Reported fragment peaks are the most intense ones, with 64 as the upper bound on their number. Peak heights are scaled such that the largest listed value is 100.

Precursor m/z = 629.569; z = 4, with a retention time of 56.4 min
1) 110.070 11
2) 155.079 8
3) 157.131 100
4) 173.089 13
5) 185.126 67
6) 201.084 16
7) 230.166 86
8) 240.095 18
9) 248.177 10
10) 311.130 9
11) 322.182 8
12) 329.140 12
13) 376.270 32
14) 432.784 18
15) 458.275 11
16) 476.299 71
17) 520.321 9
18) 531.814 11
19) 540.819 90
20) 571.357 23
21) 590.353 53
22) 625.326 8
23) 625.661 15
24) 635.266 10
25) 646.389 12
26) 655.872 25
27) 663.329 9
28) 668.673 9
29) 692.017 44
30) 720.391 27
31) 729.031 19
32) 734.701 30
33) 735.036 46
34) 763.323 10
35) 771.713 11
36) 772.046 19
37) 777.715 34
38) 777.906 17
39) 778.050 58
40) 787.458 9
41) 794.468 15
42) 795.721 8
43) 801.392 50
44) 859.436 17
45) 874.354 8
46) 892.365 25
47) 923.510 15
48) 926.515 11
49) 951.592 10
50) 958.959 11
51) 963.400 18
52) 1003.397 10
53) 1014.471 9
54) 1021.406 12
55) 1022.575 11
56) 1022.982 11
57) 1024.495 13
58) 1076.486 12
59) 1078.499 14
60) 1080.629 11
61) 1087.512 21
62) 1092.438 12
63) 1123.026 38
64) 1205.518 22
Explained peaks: 157.131 -> a2, 173.089 -> int(AE-CO), 185.126 -> b2, 201.084 -> int(AE), 230.166 -> whole tag, 311.130 -> int(AEQ-H2O), 329.140 -> int(AEQ), 376.270 -> y1, 432.784 -> y3^2, 476.299 -> y4^2, 531.814 -> y5-H2O^2, 540.819 -> y5^2, 590.353 -> y6^2, 625.326 -> y11^3, 625.661 -> y11^3+i, 655.872 -> y7^2, 692.017 -> y13^3, 720.391 -> y8^2, 734.701 -> y14^3, 735.036 -> y14^3+i, 777.715 -> y15^3, 777.906 -> y9^2, 778.050 -> y15^3+i, 801.392 -> y16^3, 859.436 -> y10^2, 951.592 -> y4, 1076.486 -> b9, 1080.629 -> y5, 1205.518 -> b10
Possible sequences: {"LAEQAERYDEMVESMK(tmt)K(tmt)": 0.99}
Modified residues: a TMT 6/10/11-plex tag on K16 and a TMT 6/10/11-plex tag on K17; Chemical formula: C102[13C]8H181N25[15N]2O35S2; Calculated mass: 2514.2864 Da; Cleavages seen: 14 of 16; Source protein: 14-3-3 protein epsilon (Ywhae, P62259); Precursor neutral mass: 2514.247 Da; Order not fixed by the main ion series: A5-E6, M15-K16

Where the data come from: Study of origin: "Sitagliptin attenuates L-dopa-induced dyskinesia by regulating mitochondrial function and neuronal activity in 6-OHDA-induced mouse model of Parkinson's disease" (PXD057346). The sample was prepared from Mus musculus. Recorded for this sample: run type: fraction series; material: striatum; mixed conditions: vehicle + L-dopa and sitagliptin + L-dopa; fraction: fraction 11. For digestion, trypsin was used. Fragment spectra were generated by HCD and measured on Orbitrap Exploris 240.